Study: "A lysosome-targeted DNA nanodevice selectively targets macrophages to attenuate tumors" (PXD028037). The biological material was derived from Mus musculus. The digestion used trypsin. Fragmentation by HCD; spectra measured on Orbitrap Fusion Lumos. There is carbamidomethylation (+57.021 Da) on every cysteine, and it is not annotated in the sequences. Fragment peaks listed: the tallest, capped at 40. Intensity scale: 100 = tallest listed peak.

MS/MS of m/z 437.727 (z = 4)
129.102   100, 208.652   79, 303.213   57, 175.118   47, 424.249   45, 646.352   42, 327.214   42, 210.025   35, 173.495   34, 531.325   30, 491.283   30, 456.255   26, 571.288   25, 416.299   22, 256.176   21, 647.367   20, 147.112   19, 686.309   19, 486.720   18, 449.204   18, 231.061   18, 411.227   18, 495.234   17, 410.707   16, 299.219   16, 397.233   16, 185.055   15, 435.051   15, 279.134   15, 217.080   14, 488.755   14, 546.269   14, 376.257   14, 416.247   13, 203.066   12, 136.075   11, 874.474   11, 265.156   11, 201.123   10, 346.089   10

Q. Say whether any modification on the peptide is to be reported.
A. Negative.

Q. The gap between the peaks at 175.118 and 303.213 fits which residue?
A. Here the gap is 128.095, a match for lysine (K) with its residue mass of 128.095.

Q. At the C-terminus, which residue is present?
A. Arginine, written R.

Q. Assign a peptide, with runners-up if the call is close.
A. KNHTHQQDIDDLKR
Reliability: firm

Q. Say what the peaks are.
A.
175.118  y1+
208.652  y3++
303.213  y2+
416.299  y3+
486.720  b8-NH3++
495.234  b8++
531.325  y4+
646.352  y5+
874.474  y7+

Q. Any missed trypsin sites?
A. The missed-cleavage count is 2, with no cut after K1 and K13.

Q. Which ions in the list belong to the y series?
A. y1, y2, y3, y4, y5 and y7.

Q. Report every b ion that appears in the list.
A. b8.

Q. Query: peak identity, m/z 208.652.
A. The peak at m/z 208.652 belongs to y3++, i.e. the last 3 residues (LKR), charge 2+.